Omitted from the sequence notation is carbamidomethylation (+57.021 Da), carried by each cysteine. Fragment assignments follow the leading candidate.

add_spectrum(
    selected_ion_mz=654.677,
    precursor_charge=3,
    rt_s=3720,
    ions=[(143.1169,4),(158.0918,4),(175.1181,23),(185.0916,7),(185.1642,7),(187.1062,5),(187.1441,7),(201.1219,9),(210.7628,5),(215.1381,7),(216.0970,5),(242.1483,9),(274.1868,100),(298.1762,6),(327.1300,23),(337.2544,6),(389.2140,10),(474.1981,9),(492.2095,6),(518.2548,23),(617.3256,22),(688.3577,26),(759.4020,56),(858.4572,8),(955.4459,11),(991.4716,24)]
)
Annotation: y1 +R at 175.1181, y2 +V at 274.1868, y3 +D at 389.2140, y4 +E at 518.2548, y5 +V at 617.3256, y6 +A at 688.3577, y7 +A at 759.4020, y8 +V at 858.4572, b4 at 492.2095, b8 at 991.4716, y1-17 at 158.0918, b3-18 at 327.1300, b4-18 at 474.1981, int SQ at 216.0970, int VAA at 242.1483
Potential peptides:
1. ESQFLKEELVAAVEDVR (0.99)
PTMs: none
Theoretical neutral mass: 1961.0106 Da
Explained intensity: 82%
Measured neutral mass: 1961.009 Da
Order not fixed by the main ion series: E1-F4, L5-E8

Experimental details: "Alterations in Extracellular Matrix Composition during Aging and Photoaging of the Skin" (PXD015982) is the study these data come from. The sample under study is from Homo sapiens. Experimental condition: material: skin, inner arm (sun-protected). Proteins were cut into peptides with trypsin. MS instrument: LTQ Orbitrap Velos.